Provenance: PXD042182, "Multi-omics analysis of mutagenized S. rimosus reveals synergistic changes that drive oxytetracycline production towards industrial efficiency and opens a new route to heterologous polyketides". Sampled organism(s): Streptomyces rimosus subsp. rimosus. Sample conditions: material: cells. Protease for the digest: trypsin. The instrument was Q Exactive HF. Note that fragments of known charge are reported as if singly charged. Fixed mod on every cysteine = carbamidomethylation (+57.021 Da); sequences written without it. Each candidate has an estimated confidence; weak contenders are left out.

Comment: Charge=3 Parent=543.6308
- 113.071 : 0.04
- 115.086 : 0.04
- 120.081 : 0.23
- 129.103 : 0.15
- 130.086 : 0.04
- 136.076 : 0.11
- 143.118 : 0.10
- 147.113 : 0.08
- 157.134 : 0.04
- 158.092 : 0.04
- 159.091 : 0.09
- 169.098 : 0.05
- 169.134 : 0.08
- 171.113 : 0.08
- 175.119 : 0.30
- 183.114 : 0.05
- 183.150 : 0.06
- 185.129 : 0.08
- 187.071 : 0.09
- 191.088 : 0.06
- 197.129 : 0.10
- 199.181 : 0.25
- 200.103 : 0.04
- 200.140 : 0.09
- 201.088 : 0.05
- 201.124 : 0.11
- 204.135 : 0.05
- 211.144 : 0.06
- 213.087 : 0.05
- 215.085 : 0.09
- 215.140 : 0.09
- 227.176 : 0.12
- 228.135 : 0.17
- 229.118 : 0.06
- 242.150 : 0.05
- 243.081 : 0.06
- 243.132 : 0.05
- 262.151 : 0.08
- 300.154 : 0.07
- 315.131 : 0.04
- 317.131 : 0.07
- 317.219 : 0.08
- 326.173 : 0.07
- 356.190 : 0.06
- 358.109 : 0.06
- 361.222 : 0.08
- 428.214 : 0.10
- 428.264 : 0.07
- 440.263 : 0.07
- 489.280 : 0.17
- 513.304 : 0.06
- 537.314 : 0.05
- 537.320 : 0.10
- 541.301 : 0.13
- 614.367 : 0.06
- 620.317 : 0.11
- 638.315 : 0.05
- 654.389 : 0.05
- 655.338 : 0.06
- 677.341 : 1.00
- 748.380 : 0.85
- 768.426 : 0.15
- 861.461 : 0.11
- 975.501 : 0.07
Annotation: y1 +R 175.119, y2 +S 262.151, y3 +V 361.222, y4 +Q 489.280, y5 +M 620.317, y6 +G 677.341, y7 +A 748.380, y8 +I 861.461, y9 +N 975.501, b2 +IL 227.176, b6 541.301, b7 +I 654.389, b8 +N 768.426, y1-NH3 158.092, a2 199.181, a6 513.304, internal LG-CO 143.118, internal IA-CO 157.134, internal LG 171.113, internal IA 185.129, internal GE 187.071, internal IN-CO 200.140, internal EA 201.088, internal IN 228.135, internal AGI 242.150, internal LGE 300.154, internal GEAG 315.131, internal GMQ 317.131
Possible sequences:
1. ILGEAGINIAGMQVSR, probability 0.99
Calculated mass: 1627.8716 Da | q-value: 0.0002 | Observed mass: 1627.871 Da